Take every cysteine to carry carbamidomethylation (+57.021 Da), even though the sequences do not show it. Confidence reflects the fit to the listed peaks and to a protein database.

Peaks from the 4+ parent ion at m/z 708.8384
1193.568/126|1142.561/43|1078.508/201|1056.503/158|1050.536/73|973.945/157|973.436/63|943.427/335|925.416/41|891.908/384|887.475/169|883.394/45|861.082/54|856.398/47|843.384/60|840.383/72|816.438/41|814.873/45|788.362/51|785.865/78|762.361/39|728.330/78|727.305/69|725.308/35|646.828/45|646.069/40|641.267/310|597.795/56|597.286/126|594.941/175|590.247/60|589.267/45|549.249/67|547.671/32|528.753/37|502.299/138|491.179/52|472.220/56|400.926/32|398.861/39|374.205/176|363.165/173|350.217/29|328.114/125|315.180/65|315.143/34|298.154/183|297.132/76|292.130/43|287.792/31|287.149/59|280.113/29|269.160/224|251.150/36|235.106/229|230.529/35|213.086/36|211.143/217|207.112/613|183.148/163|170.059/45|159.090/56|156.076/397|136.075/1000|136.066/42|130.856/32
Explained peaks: y1 at 156.076; y2 at 269.160; y5 at 641.267; y7 at 856.398; y8 at 943.427; y8^2+ at 472.220; y8^3+ at 315.143; y9 at 1056.503; y9^2+ at 528.753; y10 at 1193.568; y10^2+ at 597.286; y11^2+ at 646.828; y13^2+ at 785.865; y14^2+ at 843.384; y15^2+ at 891.908; y15^3+ at 594.941; y16^2+ at 973.436; y18^2+ at 1078.508; y19^2+ at 1142.561; b2 at 235.106; b3 at 363.165; b4 at 549.249; b7 at 887.475; b8 at 1050.536; y2-18 at 251.150; y8-18 at 925.416; y15-17^2+ at 883.394; a2 at 207.112; internal-PL-28 at 183.148; internal-PL at 211.143; internal-PD at 213.086; internal-YQ at 292.130; internal-WK at 315.180; internal-PDD at 328.114; internal-VHI at 350.217; internal-PLY at 374.205; internal-YPDD at 491.179; internal-KPLY at 502.299; internal-PDDYV at 590.247; internal-PDDYVH at 727.305; Imm-Y at 136.075; Imm-W at 159.090
First choice: AYQWKPLYPDDYVHISSKPCDLH
ID confidence: high, 99%
PTMs: only the fixed ones
Chemical formula: C131H186N32O37S
Calculated monoisotopic mass: 2831.3377 Da
Matched intensity: 83%
Protein: ADAMTS-like protein 2 (Adamtsl2, Q7TSK7)
Protein positions: 129-151
Residues the ladder does not order: A1-Y2, P6-L7, D11-Y12, S17-K18, P19-D21

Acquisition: The biological material was derived from Mus musculus. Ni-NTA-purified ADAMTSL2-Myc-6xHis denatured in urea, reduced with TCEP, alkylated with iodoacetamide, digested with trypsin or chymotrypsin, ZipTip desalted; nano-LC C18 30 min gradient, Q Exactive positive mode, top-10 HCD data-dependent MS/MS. The sample: strain: HEK293T (expression host); material: purified recombinant ADAMTSL2-Myc-6xHis protein. Proteins were digested with trypsin. Fragmentation: HCD; instrument: Q Exactive.